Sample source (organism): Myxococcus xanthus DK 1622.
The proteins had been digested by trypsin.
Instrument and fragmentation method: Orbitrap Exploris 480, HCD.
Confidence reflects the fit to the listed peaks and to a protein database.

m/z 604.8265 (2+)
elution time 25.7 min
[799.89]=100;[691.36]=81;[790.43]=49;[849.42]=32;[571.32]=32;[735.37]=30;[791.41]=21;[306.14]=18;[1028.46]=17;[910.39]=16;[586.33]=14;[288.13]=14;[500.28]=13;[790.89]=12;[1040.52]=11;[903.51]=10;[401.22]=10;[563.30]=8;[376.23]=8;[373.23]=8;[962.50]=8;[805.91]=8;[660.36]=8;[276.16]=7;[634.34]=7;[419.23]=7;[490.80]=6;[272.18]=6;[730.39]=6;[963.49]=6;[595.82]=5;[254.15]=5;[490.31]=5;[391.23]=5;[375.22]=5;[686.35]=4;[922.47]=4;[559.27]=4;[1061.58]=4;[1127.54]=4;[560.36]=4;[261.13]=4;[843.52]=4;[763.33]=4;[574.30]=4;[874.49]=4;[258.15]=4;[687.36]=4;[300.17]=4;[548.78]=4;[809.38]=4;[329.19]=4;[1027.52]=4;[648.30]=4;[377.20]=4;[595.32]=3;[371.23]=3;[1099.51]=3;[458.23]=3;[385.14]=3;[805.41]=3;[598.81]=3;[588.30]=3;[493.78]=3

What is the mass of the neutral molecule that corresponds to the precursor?
Result 1207.638 Da; calc: (m/z − 1.00728) × 2.

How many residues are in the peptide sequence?
It has 12 residues.

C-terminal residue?
Arginine, i.e. R.

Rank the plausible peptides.
FGTLVGASVAMR - almost certain, 99%

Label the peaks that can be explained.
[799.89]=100 ?;[691.36]=81 y7+;[790.43]=49 y8+;[849.42]=32 ?;[571.32]=32 ?;[735.37]=30 ?;[791.41]=21 ?;[306.14]=18 b3+;[1028.46]=17 ?;[910.39]=16 ?;[586.33]=14 ?;[288.13]=14 b3-H2O+;[500.28]=13 b5-H2O+;[790.89]=12 ?;[1040.52]=11 ?;[903.51]=10 ?;[401.22]=10 b4-H2O+;[563.30]=8 y5+;[376.23]=8 ?;[373.23]=8 ?;[962.50]=8 ?;[805.91]=8 ?;[660.36]=8 ?;[276.16]=7 ?;[634.34]=7 y6+;[419.23]=7 b4+;[490.80]=6 ?;[272.18]=6 ?;[730.39]=6 ?;[963.49]=6 ?;[595.82]=5 p-H2O++;[254.15]=5 ?;[490.31]=5 ?;[391.23]=5 a4+;[375.22]=5 ?;[686.35]=4 ?;[922.47]=4 ?;[559.27]=4 ?;[1061.58]=4 y11+;[1127.54]=4 ?;[560.36]=4 ?;[261.13]=4 ?;[843.52]=4 ?;[763.33]=4 ?;[574.30]=4 ?;[874.49]=4 ?;[258.15]=4 int. ASV;[687.36]=4 ?;[300.17]=4 ?;[548.78]=4 ?;[809.38]=4 ?;[329.19]=4 ?;[1027.52]=4 ?;[648.30]=4 ?;[377.20]=4 y3+;[595.32]=3 ?;[371.23]=3 int. GTLV;[1099.51]=3 ?;[458.23]=3 ?;[385.14]=3 ?;[805.41]=3 ?;[598.81]=3 ?;[588.30]=3 ?;[493.78]=3 y10-H2O++

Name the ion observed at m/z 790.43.
mz=790.43; ion=y8+; description=the last 8 residues (VGASVAMR), charge 1+

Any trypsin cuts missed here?
No.

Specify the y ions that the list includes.
y3, y5, y6, y7, y8 and y11.

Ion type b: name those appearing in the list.
b3 and b4.